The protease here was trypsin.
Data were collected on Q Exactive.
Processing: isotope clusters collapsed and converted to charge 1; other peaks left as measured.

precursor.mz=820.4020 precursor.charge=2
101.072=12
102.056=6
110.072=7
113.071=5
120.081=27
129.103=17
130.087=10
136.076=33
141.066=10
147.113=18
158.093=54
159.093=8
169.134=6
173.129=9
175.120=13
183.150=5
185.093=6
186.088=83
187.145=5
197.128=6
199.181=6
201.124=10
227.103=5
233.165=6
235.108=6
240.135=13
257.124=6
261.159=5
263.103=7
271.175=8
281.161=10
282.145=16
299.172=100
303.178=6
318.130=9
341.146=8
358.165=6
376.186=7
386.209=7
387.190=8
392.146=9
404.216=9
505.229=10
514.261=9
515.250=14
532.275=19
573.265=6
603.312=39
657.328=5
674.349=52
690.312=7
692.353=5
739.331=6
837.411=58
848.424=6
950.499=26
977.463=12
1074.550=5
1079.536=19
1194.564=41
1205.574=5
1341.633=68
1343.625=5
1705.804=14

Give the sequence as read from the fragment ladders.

Precursor neutral mass is 1638.789 Da (m/z 820.4020, charge state 2+).

Here is the y series, read from the C-terminus and starting from water plus a proton (19.018):
y1 147.113: +128.095 = K
y3 404.216: +257.103 = a gap that could be A + W, or C(+57.02) + P, or E + Q
y4 532.275: +128.059 = Q
y5 603.312: +71.037 = A
y6 674.349: +71.037 = A
y7 837.411: +163.062 = Y
y8 950.499: +113.088 = L/I
y9 1079.536: +129.037 = E
y10 1194.564: +115.028 = D
y11 1341.633: +147.069 = F
What remains between the final y ion and the whole peptide (MH+)? 298.16 = residues not identified by this step

b ladder as read from the N-terminus, with a proton (1.007) as the base:
b2 186.088: +185.081 = a gap that could be A + N, or G + Q
b3 299.172: +113.084 = L/I
b 690.312: +391.140 = residues not identified by this step

That gives [185.081 Da]LFDELYAAQ[257.103 Da]K; these steps do not settle the rest. L is written for L/I.

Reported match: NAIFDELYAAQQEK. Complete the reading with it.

Gap 185.081 -> NA (185.080)
Gap 257.103 -> QE (257.101)
The whole peptide comes to 1638.789 Da, against 1638.789 measured.

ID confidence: very strong, 99%
Identified fragments: 101.072 is Imm-Q, 102.056 is Imm-E, 120.081 is Imm-F, 129.103 is y1-H2O, 130.087 is y1-NH3, 136.076 is Imm-Y, 147.113 is y1, 158.093 is a2, 186.088 is b2, 233.165 is int IF-CO, 235.108 is int YA, 257.124 is int QQ, 261.159 is int IF, 263.103 is int FD, 271.175 is a3, 281.161 is b3-H2O, 282.145 is b3-NH3, 299.172 is b3, 376.186 is int IFD, 386.209 is y3-H2O, 387.190 is y3-NH3, 392.146 is int FDE, 404.216 is y3, 505.229 is int IFDE, 514.261 is y4-H2O, 515.250 is y4-NH3, 532.275 is y4, 603.312 is y5, 657.328 is y6-NH3, 674.349 is y6, 690.312 is b6, 837.411 is y7, 950.499 is y8, 1079.536 is y9, 1194.564 is y10, 1341.633 is y11